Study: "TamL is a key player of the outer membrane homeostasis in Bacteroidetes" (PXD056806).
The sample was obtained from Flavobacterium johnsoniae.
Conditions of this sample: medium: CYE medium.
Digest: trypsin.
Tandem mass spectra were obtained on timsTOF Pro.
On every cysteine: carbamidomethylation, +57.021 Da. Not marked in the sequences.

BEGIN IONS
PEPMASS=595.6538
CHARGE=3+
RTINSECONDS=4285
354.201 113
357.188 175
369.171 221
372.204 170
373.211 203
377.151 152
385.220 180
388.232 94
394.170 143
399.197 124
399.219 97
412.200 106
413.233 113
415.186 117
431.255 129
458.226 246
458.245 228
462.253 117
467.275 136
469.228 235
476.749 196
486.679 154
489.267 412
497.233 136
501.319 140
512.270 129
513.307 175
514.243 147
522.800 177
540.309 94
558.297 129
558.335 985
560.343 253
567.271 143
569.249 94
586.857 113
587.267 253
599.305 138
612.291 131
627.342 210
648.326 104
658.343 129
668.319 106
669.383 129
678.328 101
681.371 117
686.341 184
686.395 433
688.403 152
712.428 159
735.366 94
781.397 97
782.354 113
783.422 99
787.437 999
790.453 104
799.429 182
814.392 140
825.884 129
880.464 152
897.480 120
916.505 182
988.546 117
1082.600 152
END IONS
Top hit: TADLGEVLAQTQGINVR [0.99]
Mods: none; Molecular formula: C75H129N23O27; Precursor error: -1.8 ppm; Share of listed intensity explained: 39%; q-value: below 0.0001; Taxon: Flavobacterium johnsoniae; Measured neutral mass: 1783.940 Da; Stretches of unproven order: T1-G5, A9-Q10, N15-R17
Identified fragments:
385.220	y7-H2O^2+
388.232	y3
415.186	internal DLGE
458.226	b5
501.319	y4
558.335	y5
569.249	b6-H2O
587.267	b6
658.343	a7
668.319	b7-H2O
686.341	b7
686.395	y6
781.397	b8-H2O
787.437	y7
799.429	b8
897.480	y8-H2O
1082.600	y10-NH3